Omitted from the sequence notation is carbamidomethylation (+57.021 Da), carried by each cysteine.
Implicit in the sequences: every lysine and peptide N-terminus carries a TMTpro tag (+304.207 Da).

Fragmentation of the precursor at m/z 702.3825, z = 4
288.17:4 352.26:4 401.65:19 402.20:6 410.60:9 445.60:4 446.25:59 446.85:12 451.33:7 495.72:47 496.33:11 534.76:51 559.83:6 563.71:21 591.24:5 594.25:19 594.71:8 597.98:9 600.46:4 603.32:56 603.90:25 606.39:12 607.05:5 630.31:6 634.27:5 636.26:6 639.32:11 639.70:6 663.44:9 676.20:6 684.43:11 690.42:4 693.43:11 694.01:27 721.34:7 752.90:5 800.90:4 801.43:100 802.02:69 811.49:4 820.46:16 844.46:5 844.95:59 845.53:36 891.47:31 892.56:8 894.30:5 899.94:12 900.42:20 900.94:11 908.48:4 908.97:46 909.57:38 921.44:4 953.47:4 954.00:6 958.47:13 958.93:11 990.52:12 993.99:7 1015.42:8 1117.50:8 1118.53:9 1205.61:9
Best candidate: DDVSVAVQSPGKDPVLDTAER (0.99)
Modified residues: only the fixed ones; Chemical formula: C108[13C]14H202N28[15N]4O42; Calculated mass: 2805.5005 Da; Mass error: +0.1 ppm; Bonds covered: 12 of 20; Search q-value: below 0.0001; From protein: Putative ABC transporter integral membrane protein (KY5_0645, A0A291Q2B4); Precursor neutral mass: 2805.501 Da; Residues the ladder does not order: D1-V3, G11-K12, V15-L16, D17-R21
Annotation: 402.20 y7 2+; 446.25 b6 2+; 495.72 b7 2+; 534.76 y12 3+; 563.71 y13 3+; 591.24 y5; 603.32 b9 2+; 606.39 a3 or y14 3+; 634.27 b3; 693.43 a4; 721.34 b4; 752.90 y11 2+; 801.43 y12 2+; 820.46 b5; 844.95 y13 2+; 891.47 b6; 892.56 b6 13C; 899.94 y14-H2O 2+; 900.42 y8; 908.97 y14 2+; 954.00 b13 2+; 958.47 y15 2+; 990.52 b7; 1015.42 y9; 1118.53 b8; 1205.61 b9

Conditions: Sample origin: Streptomyces formicae. The sample: material: whole-cell biomass; medium: SFM agar; time: 5 days growth. The proteins were cleaved with trypsin. The instrument in this experiment was Orbitrap Eclipse; ions were fragmented by CID. Low-resolution MS/MS; allow 0.5 m/z on fragment masses.